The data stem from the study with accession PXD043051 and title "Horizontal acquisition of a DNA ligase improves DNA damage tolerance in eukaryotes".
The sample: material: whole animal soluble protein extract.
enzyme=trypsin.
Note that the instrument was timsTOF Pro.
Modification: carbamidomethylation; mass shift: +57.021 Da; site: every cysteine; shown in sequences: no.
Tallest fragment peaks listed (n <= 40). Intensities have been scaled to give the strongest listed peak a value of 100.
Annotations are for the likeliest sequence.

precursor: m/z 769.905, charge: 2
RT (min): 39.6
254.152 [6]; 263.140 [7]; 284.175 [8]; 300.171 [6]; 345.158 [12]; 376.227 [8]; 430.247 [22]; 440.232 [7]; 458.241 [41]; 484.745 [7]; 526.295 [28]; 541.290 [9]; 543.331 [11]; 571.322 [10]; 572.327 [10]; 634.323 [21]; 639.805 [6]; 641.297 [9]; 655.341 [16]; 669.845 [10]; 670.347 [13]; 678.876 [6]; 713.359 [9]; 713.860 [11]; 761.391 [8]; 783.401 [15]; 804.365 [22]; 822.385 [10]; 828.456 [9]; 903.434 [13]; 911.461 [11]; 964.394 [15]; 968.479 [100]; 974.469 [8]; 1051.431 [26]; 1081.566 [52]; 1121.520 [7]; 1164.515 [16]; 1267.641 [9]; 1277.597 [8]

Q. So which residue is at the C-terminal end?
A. Lysine, symbol K.

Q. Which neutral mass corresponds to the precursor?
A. Neutral mass = 2 × (m/z − 1.00728) = 1537.795 Da.

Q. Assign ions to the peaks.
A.
968.479,y8+
1081.566,y9+
458.241,b4+
526.295,y4+
430.247,a4+
634.323,y10++
655.341,y5+
783.401,y6+
670.347,y11++ iso1
345.158,internal SAW
911.461,y7+
713.860,y12++ iso1
543.331,a5+
669.845,y11++
571.322,b5+
1267.641,y10+
541.290,y9++
713.359,y12++
761.391,p-NH3++
284.175,y2+
484.745,y8++
440.232,b4-H2O+
300.171,internal WL
254.152,b3-H2O+

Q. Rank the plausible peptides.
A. LSAWLGQQEELHK
Estimated probability: 0.99

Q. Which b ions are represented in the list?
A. b4 and b5.

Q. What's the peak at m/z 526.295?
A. The identity of the m/z 526.295 peak is y4+: the last 4 residues (ELHK), charge 1+.

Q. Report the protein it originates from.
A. lysophospholipase (XAT740_LOCUS17543, A0A814MZG0, Adineta ricciae), residues 849 to 861 (shared; other genes: 1).